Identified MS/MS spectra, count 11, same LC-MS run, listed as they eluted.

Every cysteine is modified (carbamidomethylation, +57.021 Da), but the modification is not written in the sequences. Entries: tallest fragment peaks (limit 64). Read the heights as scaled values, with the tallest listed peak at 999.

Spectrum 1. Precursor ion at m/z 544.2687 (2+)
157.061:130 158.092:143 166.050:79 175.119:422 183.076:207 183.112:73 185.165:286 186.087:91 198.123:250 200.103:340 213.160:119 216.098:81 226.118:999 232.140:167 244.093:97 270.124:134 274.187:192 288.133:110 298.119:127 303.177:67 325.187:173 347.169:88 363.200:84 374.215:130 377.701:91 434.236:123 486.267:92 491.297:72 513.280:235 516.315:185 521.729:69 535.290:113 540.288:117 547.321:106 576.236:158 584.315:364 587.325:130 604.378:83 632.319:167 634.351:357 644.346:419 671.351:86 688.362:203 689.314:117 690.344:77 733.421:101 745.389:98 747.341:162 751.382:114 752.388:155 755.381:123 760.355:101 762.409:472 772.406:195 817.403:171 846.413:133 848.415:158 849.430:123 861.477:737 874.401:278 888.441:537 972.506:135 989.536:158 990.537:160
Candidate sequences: {"AQAEGDIEVR": "90%"}
Elemental formula: C44H74N14O18
Theoretical neutral mass: 1086.5306 Da
Measured neutral mass: 1086.523 Da
What each peak is: {"158.09": "y1-NH3+", "175.12": "y1+", "183.08": "b2-NH3+", "200.10": "b2+", "274.19": "y2+", "516.32": "y4+", "688.36": "y6+", "817.40": "y7+", "888.44": "y8+"}
Probably mixed in: LVNAINDDGR (2+, m/z 543.78): b2+ 213.16, y2+ 232.14, y3+ 347.17, y5+ 576.24, y7+ 760.36, y8+ 874.40

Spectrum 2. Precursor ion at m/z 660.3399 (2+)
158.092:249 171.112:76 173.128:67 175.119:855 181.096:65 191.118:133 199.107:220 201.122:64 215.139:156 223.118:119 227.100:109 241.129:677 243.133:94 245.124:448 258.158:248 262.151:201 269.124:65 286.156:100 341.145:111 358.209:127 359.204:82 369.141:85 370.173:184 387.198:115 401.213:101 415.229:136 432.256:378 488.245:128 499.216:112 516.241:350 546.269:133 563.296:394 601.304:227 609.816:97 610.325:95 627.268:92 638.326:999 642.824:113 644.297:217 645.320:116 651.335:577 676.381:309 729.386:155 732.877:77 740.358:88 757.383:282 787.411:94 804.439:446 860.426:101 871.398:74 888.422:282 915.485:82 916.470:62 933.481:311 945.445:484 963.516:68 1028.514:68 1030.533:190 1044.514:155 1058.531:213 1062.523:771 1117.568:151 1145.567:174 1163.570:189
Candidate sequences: {"TREEQLMGLSR": "99%"}
Elemental formula: C53H94N18O19S
Theoretical neutral mass: 1318.6663 Da
Measured neutral mass: 1318.665 Da
What each peak is: {"158.09": "y1-NH3+", "171.11": "internal-GL", "173.13": "internal-LS-CO", "175.12": "y1+", "201.12": "internal-LS", "241.13": "b2-NH3+", "245.12": "y2-NH3+", "258.16": "b2+", "262.15": "y2+", "358.21": "y3-NH3+", "359.20": "a3+", "370.17": "b3-NH3+", "387.20": "b3+", "415.23": "y4-NH3+", "432.26": "y4+", "488.25": "a4+", "499.22": "b4-NH3+", "516.24": "b4+", "546.27": "y5-NH3+", "563.30": "y5+", "601.30": "y10-NH3++", "609.82": "y10++", "627.27": "b5-NH3+", "644.30": "b5+", "651.34": "parent-H2O++", "676.38": "y6+", "729.39": "a6+", "740.36": "b6-NH3+", "757.38": "b6+", "787.41": "y7-NH3+", "804.44": "y7+", "860.43": "a7+", "871.40": "b7-NH3+", "888.42": "b7+", "933.48": "y8+", "945.45": "b8+", "1030.53": "a9+", "1044.51": "y9-H2O+", "1058.53": "b9+", "1062.52": "y9+", "1117.57": "a10+", "1145.57": "b10+"}

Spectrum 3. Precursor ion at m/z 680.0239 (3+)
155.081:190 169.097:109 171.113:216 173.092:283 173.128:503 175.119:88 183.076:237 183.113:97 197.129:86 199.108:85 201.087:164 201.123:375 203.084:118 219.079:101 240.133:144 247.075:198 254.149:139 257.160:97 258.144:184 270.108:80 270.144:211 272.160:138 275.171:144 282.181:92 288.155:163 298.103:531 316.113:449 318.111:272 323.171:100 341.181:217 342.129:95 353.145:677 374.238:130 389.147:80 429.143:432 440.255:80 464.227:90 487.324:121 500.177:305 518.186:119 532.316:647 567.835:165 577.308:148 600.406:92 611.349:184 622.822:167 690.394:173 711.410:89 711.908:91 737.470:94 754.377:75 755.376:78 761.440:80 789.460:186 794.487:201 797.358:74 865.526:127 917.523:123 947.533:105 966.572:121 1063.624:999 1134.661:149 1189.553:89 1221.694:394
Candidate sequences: {"EADMAVTVSAPTAGHLLVQK": "99%"}
Elemental formula: C88H148N24O29S
Theoretical neutral mass: 2037.0565 Da
Measured neutral mass: 2037.050 Da
What each peak is: {"169.10": "internal-AP", "171.11": "internal-AV", "173.09": "a2+", "173.13": "internal-VT-CO", "183.08": "b2-H2O+", "183.11": "internal-VT-H2O", "199.11": "internal-PT", "201.09": "b2+", "201.12": "internal-VT", "203.08": "internal-MA", "219.08": "internal-DM-CO", "247.08": "internal-DM", "254.15": "internal-AVT-H2O", "257.16": "y2-H2O+", "258.14": "y2-NH3+", "270.14": "internal-APT", "272.16": "internal-AVT", "275.17": "y2+", "288.16": "internal-TVS", "298.10": "b3-H2O+", "316.11": "b3+", "318.11": "internal-ADM", "341.18": "internal-APTA", "374.24": "y3+", "389.15": "internal-ADMA", "429.14": "b4-H2O+", "464.23": "internal-PTAGH", "487.32": "y4+", "500.18": "b5-H2O+", "518.19": "b5+", "532.32": "y10++", "567.84": "y11++", "577.31": "internal-PTAGHL", "600.41": "y5+", "611.35": "y12++", "711.41": "y14++", "711.91": "y14++ isotope", "737.47": "y6+", "794.49": "y7+", "865.53": "y8+", "966.57": "y9+", "1063.62": "y10+", "1134.66": "y11+", "1221.69": "y12+"}

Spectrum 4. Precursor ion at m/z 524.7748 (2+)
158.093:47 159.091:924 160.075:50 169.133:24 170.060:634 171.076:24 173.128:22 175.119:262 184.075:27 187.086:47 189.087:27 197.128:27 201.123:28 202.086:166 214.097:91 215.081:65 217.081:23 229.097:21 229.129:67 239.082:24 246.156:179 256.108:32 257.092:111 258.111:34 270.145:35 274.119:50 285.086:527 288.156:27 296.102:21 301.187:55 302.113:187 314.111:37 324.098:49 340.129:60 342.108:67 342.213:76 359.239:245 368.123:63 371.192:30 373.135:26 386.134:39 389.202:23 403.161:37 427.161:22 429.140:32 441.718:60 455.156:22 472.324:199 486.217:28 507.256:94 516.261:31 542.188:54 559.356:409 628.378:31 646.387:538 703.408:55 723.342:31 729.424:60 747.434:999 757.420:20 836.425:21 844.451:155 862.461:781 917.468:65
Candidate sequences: {"WDTSSLLAR": "99%"}
Elemental formula: C46H73N13O15
Theoretical neutral mass: 1047.5349 Da
Measured neutral mass: 1047.535 Da
What each peak is: {"158.09": "y1-NH3+", "159.09": "imm(W)", "171.08": "internal-TS-H2O", "173.13": "internal-SL-CO", "175.12": "y1+", "189.09": "internal-TS", "201.12": "internal-SL", "217.08": "internal-DT", "229.13": "y2-NH3+", "246.16": "y2+", "270.15": "internal-SSL-H2O", "274.12": "a2+", "288.16": "internal-SSL", "302.11": "b2+", "342.21": "y3-NH3+", "359.24": "y3+", "389.20": "internal-TSSL", "403.16": "b3+", "472.32": "y4+", "516.26": "parent-NH3++", "559.36": "y5+", "628.38": "y6-H2O+", "646.39": "y6+", "729.42": "y7-H2O+", "747.43": "y7+", "844.45": "y8-H2O+", "862.46": "y8+"}

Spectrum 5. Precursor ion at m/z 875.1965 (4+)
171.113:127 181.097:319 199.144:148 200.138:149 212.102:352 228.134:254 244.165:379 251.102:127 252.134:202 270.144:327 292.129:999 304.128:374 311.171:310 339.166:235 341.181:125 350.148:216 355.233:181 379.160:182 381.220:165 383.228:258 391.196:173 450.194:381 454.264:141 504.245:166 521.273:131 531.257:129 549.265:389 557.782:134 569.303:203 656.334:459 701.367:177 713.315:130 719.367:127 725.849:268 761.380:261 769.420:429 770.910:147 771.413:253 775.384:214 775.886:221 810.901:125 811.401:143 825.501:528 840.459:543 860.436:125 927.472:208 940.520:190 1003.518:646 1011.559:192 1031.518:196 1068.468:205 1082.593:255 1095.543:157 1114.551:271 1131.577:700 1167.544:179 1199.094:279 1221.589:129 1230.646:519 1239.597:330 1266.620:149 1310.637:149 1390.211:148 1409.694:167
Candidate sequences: {"ASYQVVAPTALPQRDTDGSPNVVQYALSTSHPK": "90%"}
Elemental formula: C153H241N43O51
Theoretical neutral mass: 3496.7587 Da
Measured neutral mass: 3496.757 Da
What each peak is: {"171.11": "internal-VA", "199.14": "internal-VV", "200.14": "internal-QV-CO", "212.10": "internal-PN", "228.13": "internal-QV", "244.17": "y2+", "251.10": "internal-SY", "252.13": "internal-APT-H2O", "270.14": "internal-APT", "292.13": "internal-YQ", "304.13": "b3-H2O+", "311.17": "internal-PNV", "341.18": "internal-APTA", "379.16": "internal-SYQ", "381.22": "y3+", "383.23": "internal-PTAL", "391.20": "internal-YQV", "450.19": "b4+", "521.27": "a5+", "531.26": "b5-H2O+", "549.27": "b5+", "557.78": "y10-NH3++", "569.30": "y5+", "656.33": "y6+", "701.37": "b7-H2O+", "719.37": "b7+", "769.42": "y7+", "770.91": "y14++", "771.41": "y14++ isotope", "840.46": "y8+", "1003.52": "y9+", "1114.55": "y10-NH3+", "1131.58": "y10+", "1199.09": "y22++", "1230.65": "y11+", "1390.21": "y26++"}

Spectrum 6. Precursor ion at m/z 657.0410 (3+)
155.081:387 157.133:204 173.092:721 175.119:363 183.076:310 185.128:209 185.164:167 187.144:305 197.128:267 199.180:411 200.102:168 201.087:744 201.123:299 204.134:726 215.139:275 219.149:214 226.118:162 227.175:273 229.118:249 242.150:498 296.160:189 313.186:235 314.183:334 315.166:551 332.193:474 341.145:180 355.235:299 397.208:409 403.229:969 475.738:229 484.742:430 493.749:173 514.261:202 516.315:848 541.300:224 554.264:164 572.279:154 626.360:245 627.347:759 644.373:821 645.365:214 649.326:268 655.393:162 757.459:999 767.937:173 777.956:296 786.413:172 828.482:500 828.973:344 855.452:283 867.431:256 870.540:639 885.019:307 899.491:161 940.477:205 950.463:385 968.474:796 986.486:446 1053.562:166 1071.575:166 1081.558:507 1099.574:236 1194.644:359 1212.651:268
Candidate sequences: {"EALTGREQTILLQLAQGK": "99%"}
Elemental formula: C85H149N25O28
Theoretical neutral mass: 1968.1004 Da
Measured neutral mass: 1968.101 Da
What each peak is: {"157.13": "internal-AL-CO", "173.09": "a2+", "183.08": "b2-H2O+", "185.13": "internal-AL", "187.14": "internal-LT-CO", "197.13": "internal-LT-H2O", "199.18": "internal-IL-CO", "200.10": "internal-AQ", "201.09": "b2+", "204.13": "y2+", "215.14": "internal-LT", "227.18": "internal-IL", "242.15": "internal-LQ", "296.16": "b3-H2O+", "313.19": "internal-QLA", "314.18": "y3-H2O+", "315.17": "y3-NH3+", "332.19": "y3+", "355.24": "internal-LLQ", "397.21": "b4-H2O+", "403.23": "y4+", "484.74": "b9-H2O++", "493.75": "b9++", "516.32": "y5+", "627.35": "y6-NH3+", "644.37": "y6+", "757.46": "y7+", "777.96": "y14++", "828.48": "y15++", "867.43": "b8-H2O+", "870.54": "y8+", "885.02": "y16++", "968.47": "b9-H2O+", "986.49": "b9+", "1071.58": "a10+", "1081.56": "b10-H2O+", "1099.57": "b10+", "1194.64": "b11-H2O+", "1212.65": "b11+"}

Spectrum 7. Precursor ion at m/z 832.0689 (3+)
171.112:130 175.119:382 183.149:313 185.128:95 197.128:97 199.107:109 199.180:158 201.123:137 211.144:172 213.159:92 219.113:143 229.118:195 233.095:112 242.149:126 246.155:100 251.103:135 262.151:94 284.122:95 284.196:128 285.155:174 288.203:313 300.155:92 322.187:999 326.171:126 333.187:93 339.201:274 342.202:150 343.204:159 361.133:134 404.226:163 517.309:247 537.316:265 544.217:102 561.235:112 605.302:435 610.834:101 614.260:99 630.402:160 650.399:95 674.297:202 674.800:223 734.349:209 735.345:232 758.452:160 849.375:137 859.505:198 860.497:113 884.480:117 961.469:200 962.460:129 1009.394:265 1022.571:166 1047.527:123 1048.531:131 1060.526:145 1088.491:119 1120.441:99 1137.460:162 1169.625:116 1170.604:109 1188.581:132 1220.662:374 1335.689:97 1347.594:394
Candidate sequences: {"TMDNVAVEVEADPTYTQIIAASR": "90%"}
Elemental formula: C106H172N28O39S
Theoretical neutral mass: 2493.2057 Da
Measured neutral mass: 2493.185 Da
What each peak is: {"175.12": "y1+", "233.10": "b2+", "262.15": "y2+", "284.12": "internal-ADP", "285.16": "internal-NVA", "300.16": "internal-AVE", "333.19": "y3+", "404.23": "y4+", "517.31": "y5+", "561.24": "b5+", "610.83": "y11++", "614.26": "b6-H2O+", "758.45": "y7+", "859.51": "y8+", "1022.57": "y9+", "1088.49": "b10+", "1188.58": "y22-NH3++", "1220.66": "y11+", "1335.69": "y12+"}

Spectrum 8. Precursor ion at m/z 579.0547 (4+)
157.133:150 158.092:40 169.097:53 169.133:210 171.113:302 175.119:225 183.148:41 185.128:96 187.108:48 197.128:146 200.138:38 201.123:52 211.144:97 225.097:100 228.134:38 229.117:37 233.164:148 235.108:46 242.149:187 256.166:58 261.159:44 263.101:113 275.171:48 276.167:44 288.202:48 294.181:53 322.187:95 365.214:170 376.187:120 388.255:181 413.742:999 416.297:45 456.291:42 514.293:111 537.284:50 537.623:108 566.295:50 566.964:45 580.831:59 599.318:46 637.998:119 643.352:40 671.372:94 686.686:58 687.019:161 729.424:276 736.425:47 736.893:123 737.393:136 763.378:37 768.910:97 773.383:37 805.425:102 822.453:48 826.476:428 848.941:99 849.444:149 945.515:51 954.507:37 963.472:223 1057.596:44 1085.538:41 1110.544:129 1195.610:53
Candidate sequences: {"AALFDVSHMGQVILRGDDIGAK": "90%"}
Elemental formula: C101H165N29O31S
Theoretical neutral mass: 2312.1947 Da
Measured neutral mass: 2312.190 Da
What each peak is: {"200.14": "y2-H2O+", "201.12": "y2-NH3+", "256.17": "b3+", "275.17": "y3+", "388.26": "y4+", "537.28": "y15+++", "566.30": "y16+++", "599.32": "y17+++", "671.37": "y13++", "686.69": "y19+++", "736.89": "y14++", "737.39": "y14++ isotope", "805.43": "y15++", "848.94": "y16++", "849.44": "y16++ isotope", "963.47": "b18++", "1057.60": "y10+"}

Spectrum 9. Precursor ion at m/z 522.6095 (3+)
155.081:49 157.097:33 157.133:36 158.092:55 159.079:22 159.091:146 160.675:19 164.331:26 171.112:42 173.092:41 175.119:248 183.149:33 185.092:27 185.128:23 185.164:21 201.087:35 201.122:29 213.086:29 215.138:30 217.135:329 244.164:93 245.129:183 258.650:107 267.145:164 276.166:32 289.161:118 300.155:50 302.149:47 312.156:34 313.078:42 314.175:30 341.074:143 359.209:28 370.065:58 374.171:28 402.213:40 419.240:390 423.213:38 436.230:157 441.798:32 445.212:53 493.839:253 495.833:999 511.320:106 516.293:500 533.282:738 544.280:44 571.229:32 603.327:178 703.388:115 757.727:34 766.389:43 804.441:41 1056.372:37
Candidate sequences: {"MIEAVFATGLPFGGR": "99%"}
Elemental formula: C72H112N18O19S
Theoretical neutral mass: 1564.8072 Da
Measured neutral mass: 1564.807 Da
What each peak is: {"158.09": "y1-NH3+", "175.12": "y1+", "217.14": "a2+", "245.13": "b2+", "267.15": "y5++", "289.16": "y3+", "300.16": "internal-EAV", "302.15": "internal-PFG", "374.17": "b3+", "436.23": "y4+", "445.21": "b4+", "533.28": "y5+", "544.28": "b5+", "703.39": "y7+", "804.44": "y8+"}

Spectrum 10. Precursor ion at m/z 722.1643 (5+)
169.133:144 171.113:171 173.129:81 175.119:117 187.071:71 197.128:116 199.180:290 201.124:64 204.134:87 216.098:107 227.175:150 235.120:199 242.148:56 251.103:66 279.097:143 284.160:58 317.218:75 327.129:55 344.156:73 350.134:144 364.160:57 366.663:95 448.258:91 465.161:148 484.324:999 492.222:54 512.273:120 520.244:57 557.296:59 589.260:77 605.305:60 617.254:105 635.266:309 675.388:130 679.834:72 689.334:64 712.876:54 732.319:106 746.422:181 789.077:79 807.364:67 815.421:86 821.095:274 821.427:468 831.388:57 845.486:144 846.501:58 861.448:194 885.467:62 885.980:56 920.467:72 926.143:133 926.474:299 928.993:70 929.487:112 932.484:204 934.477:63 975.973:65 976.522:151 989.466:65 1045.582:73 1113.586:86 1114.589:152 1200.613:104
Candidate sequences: {"VAYDADPVSLDPHEQLSGGTLQLSHMVFDPLVR": "90%"}
Elemental formula: C160H248N42O51S
Theoretical neutral mass: 3605.7824 Da
Measured neutral mass: 3605.785 Da
What each peak is: {"171.11": "b2+", "175.12": "y1+", "216.10": "internal-GGT", "284.16": "internal-PVS", "350.13": "internal-AYD", "364.16": "internal-PHE", "465.16": "internal-YDAD", "484.32": "y4+", "492.22": "internal-PHEQ", "512.27": "internal-PVSLD", "520.24": "b5+", "557.30": "y9++", "605.31": "internal-PHEQL", "617.25": "b6-H2O+", "635.27": "b6+", "712.88": "y12-NH3++", "732.32": "b7+", "746.42": "y6+", "821.10": "y22+++", "821.43": "y22+++ isotope", "831.39": "b8+", "845.49": "y7+", "885.47": "y16++", "920.47": "y17-NH3++", "926.14": "y25+++", "926.47": "y25+++ isotope", "928.99": "y17++", "929.49": "y17++ isotope", "976.52": "y8+", "1113.59": "y9+", "1200.61": "y10+"}
Probably mixed in: ILEGFKPEYESTVSQQLADAGAVMLGK (4+, m/z 721.12): y2+ 204.13, b2+ 227.18, y3+ 317.22, y4+ 448.26, y7+ 675.39, y9+ 861.45, y10+ 932.48

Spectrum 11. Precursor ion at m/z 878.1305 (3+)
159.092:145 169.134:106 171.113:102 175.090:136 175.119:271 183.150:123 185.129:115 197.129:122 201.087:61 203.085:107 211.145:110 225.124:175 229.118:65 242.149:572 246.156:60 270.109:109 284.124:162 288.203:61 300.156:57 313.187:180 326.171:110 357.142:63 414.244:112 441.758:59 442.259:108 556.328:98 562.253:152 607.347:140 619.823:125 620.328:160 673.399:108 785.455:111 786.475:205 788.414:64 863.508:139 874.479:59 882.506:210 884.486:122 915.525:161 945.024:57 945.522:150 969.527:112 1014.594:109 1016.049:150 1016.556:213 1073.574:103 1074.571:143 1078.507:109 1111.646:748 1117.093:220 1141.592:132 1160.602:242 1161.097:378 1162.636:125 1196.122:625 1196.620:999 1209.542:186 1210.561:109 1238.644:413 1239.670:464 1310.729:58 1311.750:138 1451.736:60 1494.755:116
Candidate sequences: {"IDFDLALPDAPILPGDSPPLSIEAR": "90%"}
Elemental formula: C120H190N28O38
Theoretical neutral mass: 2631.3796 Da
Measured neutral mass: 2631.370 Da
What each peak is: {"175.12": "y1+", "229.12": "b2+", "246.16": "y2+", "441.76": "y8++", "619.82": "y12++", "620.33": "y12++ isotope", "785.46": "y7+", "788.41": "b7+", "874.48": "y17++", "882.51": "y8+", "969.53": "y9+", "1141.59": "y11+", "1238.64": "y12+"}

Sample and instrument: Species in the dataset: Alteromonas macleodii and Ruegeria pomeroyi DSS-3. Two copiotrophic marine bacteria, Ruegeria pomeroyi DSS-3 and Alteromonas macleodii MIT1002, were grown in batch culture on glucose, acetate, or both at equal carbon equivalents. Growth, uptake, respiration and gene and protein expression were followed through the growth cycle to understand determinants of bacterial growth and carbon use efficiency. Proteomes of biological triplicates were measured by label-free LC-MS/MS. Recorded for this sample: strain: DSS-3; material: cells; medium: acetate. Protein digestion was performed with trypsin. These spectra were measured on Orbitrap Fusion.